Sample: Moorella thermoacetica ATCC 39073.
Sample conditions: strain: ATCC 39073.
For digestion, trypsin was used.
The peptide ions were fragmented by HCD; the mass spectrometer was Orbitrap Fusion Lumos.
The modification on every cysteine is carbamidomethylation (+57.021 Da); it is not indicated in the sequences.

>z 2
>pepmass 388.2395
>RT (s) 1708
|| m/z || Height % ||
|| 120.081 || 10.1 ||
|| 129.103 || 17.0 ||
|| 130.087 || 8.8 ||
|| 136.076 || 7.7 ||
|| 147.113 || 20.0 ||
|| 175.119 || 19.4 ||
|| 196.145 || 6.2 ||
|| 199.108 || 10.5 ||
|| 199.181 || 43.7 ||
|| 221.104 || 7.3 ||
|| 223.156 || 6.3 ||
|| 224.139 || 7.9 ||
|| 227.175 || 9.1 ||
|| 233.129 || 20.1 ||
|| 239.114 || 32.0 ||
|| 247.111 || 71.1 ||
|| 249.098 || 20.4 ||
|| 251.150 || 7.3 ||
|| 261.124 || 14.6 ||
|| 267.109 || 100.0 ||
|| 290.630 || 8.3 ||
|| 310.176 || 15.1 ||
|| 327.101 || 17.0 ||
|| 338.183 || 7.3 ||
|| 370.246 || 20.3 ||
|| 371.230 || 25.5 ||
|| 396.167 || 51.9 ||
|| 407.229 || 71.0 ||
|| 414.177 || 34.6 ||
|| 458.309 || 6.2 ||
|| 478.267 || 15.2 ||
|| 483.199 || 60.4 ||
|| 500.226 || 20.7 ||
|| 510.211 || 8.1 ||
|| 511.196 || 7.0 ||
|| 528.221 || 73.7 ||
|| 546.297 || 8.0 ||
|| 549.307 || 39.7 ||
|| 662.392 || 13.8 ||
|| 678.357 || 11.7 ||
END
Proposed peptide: LLAAPYK - 0.99
Modified residues: none
Formula: C38H62N8O9
Precursor mass error: +0.6 ppm
Bond coverage: 6 of 6
Precursor neutral mass: 774.464 Da
Annotated peaks:
mz,ion
147.113,y1
310.176,y2
407.229,y3
478.267,y4
549.307,y5
662.392,y6
227.175,b2
129.103,y1-H2O
130.087,y1-NH3
199.181,a2
136.076,imm. Y